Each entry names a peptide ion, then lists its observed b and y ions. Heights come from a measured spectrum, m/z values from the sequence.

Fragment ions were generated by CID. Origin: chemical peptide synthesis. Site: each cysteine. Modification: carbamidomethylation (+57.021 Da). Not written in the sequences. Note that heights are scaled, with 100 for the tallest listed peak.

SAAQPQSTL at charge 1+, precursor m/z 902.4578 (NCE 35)
picco 358.1721: 1 = b4
picco 545.2930: 100 = y5
picco 583.2834: 7 = b6
picco 670.3155: 11 = b7
picco 673.3515: 7 = y6
picco 744.3887: 5 = y7
picco 771.3632: 26 = b8

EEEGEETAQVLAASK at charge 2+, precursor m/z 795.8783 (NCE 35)
picco 234.1448: 11 = y2
picco 259.0925: 6 = b2
picco 305.1819: 32 = y3
picco 376.2191: 64 = y4
picco 388.1351: 4 = b3
picco 445.1565: 8 = b4
picco 489.3031: 60 = y5
picco 574.1991: 12 = b5
picco 588.3715: 45 = y6
picco 602.3144: 3 = y12++
picco 666.8357: 38 = y13++
picco 703.2417: 16 = b6
picco 716.4301: 61 = y7
picco 731.3570: 4 = y14++
picco 787.4672: 75 = y8
picco 804.2894: 2 = b7
picco 875.3265: 10 = b8
picco 888.5149: 97 = y9
picco 1003.3851: 11 = b9
picco 1017.5575: 100 = y10
picco 1102.4535: 22 = b10
picco 1146.6001: 13 = y11
picco 1203.6216: 36 = y12
picco 1215.5376: 31 = b11
picco 1286.5747: 21 = b12
picco 1332.6642: 12 = y13
picco 1357.6118: 22 = b13
picco 1444.6438: 6 = b14

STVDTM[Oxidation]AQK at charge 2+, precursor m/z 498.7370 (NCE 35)
picco 147.1128: 5 = y1
picco 189.0870: 29 = b2
picco 275.1714: 4 = y2
picco 288.1554: 5 = b3
picco 346.2085: 9 = y3
picco 355.1629: 5 = y6++
picco 403.1823: 13 = b4
picco 404.6971: 85 = y7++
picco 455.2209: 5 = y8++
picco 493.2439: 5 = y4
picco 594.2916: 22 = y5
picco 651.2654: 4 = b6
picco 709.3185: 87 = y6
picco 722.3026: 4 = b7
picco 808.3869: 100 = y7
picco 850.3611: 18 = b8

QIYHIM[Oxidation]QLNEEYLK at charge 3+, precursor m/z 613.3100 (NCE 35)
picco 260.1969: 6 = y2
picco 398.1978: 6 = y6++
picco 401.6995: 8 = b6++
picco 423.2602: 11 = y3
picco 454.7398: 6 = y7++
picco 465.7287: 8 = b7++
picco 518.7691: 8 = y8++
picco 522.2708: 11 = b8++
picco 552.3028: 17 = y4
picco 579.2922: 6 = b9++
picco 592.2868: 28 = y9++
picco 648.8289: 28 = y10++
picco 681.3454: 22 = y5
picco 708.3348: 3 = b11++
picco 717.3583: 6 = y11++
picco 789.8665: 6 = b12++
picco 795.3883: 100 = y6
picco 798.8900: 64 = y12++
picco 802.3916: 6 = b6
picco 846.4085: 8 = b13++
picco 855.4320: 6 = y13++
picco 908.4724: 17 = y7
picco 1036.5310: 14 = y8

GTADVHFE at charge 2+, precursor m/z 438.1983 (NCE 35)
picco 159.0764: 9 = b2
picco 295.1288: 2 = y2
picco 345.1405: 5 = b4
picco 359.1638: 8 = y6++
picco 409.6876: 8 = y7++
picco 432.1878: 100 = y3
picco 444.2089: 1 = b5
picco 531.2562: 8 = y4
picco 581.2678: 2 = b6
picco 646.2831: 14 = y5
picco 717.3203: 39 = y6
picco 728.3362: 1 = b7

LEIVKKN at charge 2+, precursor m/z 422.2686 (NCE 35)
picco 133.0608: 4 = y1
picco 243.1339: 73 = b2
picco 261.1557: 8 = y2
picco 301.2052: 30 = y5++
picco 356.2180: 21 = b3
picco 365.7265: 39 = y6++
picco 389.2507: 12 = y3
picco 455.2864: 4 = b4
picco 488.3191: 33 = y4
picco 583.3813: 3 = b5
picco 601.4032: 100 = y5
picco 711.4763: 10 = b6
picco 730.4457: 8 = y6